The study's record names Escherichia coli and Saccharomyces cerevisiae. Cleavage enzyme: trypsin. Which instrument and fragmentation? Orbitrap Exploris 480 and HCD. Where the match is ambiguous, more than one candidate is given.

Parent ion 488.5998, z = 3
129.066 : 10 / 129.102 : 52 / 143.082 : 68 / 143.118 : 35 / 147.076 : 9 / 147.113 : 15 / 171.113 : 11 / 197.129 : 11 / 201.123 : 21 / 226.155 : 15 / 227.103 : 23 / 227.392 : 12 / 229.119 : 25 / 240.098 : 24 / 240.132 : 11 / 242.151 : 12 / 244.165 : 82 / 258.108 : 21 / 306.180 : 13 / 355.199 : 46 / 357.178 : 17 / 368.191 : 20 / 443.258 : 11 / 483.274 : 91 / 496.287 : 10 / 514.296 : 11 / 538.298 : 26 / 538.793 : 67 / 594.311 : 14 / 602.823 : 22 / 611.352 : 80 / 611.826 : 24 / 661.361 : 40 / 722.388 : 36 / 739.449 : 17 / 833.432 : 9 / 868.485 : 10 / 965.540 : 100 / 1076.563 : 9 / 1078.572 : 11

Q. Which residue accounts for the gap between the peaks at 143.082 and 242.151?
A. The two peaks differ by 99.069; this matches valine (V), residue mass 99.068.

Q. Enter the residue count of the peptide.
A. The peptide has 14 residues.

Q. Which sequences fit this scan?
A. AAVEQPEKPAAQPK
Probability: 0.99

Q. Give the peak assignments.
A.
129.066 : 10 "?" / 129.102 : 52 "y1-H2O" / 143.082 : 68 "b2" / 143.118 : 35 "int AV-CO" / 147.076 : 9 "?" / 147.113 : 15 "y1" / 171.113 : 11 "int AV" / 197.129 : 11 "?" / 201.123 : 21 "int VE-CO" / 226.155 : 15 "y2-H2O" / 227.103 : 23 "int PE" / 227.392 : 12 "?" / 229.119 : 25 "int VE" / 240.098 : 24 "int EQ-H2O" / 240.132 : 11 "int PAA" / 242.151 : 12 "b3" / 244.165 : 82 "y2" / 258.108 : 21 "int EQ" / 306.180 : 13 "y6^2" / 355.199 : 46 "y3-NH3" / 357.178 : 17 "int VEQ" / 368.191 : 20 "int PAAQ" / 443.258 : 11 "y4" / 483.274 : 91 "y9^2" / 496.287 : 10 "?" / 514.296 : 11 "y5" / 538.298 : 26 "y10-H2O^2" / 538.793 : 67 "y10-NH3^2" / 594.311 : 14 "?" / 602.823 : 22 "y11-H2O^2" / 611.352 : 80 "y6" / 611.826 : 24 "y11^2" / 661.361 : 40 "y12^2" / 722.388 : 36 "?" / 739.449 : 17 "y7" / 833.432 : 9 "?" / 868.485 : 10 "y8" / 965.540 : 100 "y9" / 1076.563 : 9 "y10-NH3" / 1078.572 : 11 "?"

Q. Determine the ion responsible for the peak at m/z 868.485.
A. The peak at m/z 868.485 belongs to y8, i.e. the last 8 residues (EKPAAQPK), charge 1+.

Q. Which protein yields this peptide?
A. Small ribosomal subunit protein uS3 (rpsC, P0A7V5, Escherichia coli), residues 212 to 225.

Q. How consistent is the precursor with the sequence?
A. We calculate m/z 488.5999, so the error is -0.3 ppm.